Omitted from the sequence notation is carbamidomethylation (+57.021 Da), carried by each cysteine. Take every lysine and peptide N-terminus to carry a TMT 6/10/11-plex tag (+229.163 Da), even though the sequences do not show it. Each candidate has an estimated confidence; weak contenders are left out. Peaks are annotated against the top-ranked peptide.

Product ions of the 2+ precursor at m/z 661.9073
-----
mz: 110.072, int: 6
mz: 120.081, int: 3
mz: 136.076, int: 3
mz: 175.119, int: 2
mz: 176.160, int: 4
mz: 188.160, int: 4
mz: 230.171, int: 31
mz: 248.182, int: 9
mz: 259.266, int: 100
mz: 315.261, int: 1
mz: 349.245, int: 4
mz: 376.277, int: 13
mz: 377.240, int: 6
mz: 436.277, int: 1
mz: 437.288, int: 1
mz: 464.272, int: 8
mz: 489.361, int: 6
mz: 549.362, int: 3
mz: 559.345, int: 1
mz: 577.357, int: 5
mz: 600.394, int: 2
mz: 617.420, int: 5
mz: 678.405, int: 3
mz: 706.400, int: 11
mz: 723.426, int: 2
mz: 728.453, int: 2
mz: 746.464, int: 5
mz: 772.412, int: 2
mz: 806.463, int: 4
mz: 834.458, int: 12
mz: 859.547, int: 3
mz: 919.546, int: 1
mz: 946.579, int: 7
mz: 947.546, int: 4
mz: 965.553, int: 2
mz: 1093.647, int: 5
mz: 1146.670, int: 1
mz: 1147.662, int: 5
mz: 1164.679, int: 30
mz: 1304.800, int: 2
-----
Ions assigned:
120.081	imm(F)
230.171	tag ion
349.245	a(1)+
376.277	y(1)+
377.240	b(1)+
436.277	a(2)+
464.272	b(2)+
489.361	y(2)+
549.362	a(3)+
559.345	b(3)-H2O+
577.357	b(3)+
600.394	y(3)-NH3+
617.420	y(3)+
678.405	a(4)+
706.400	b(4)+
728.453	y(4)-H2O+
746.464	y(4)+
806.463	a(5)+
834.458	b(5)+
859.547	y(5)+
919.546	a(6)+
946.579	y(6)+
947.546	b(6)+
Call: FSLEQLK
Assignment confidence: 99%
Modified residues: only the fixed ones | Cleavages seen: 6 of 6 | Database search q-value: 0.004 | Source protein: Aldo-keto reductase IolS (iolS, P46336) | Organism: Bacillus subtilis | Precursor neutral mass: 1321.800 Da | Order not shown by the fragments: none

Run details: Organism: Bacillus subtilis PY79. The sample: strain: PY79; material: mature spores; extract: high pH reversed-phase peptide fraction; fraction: 6. Proteins were digested with trypsin. Instrument of acquisition: Orbitrap Fusion.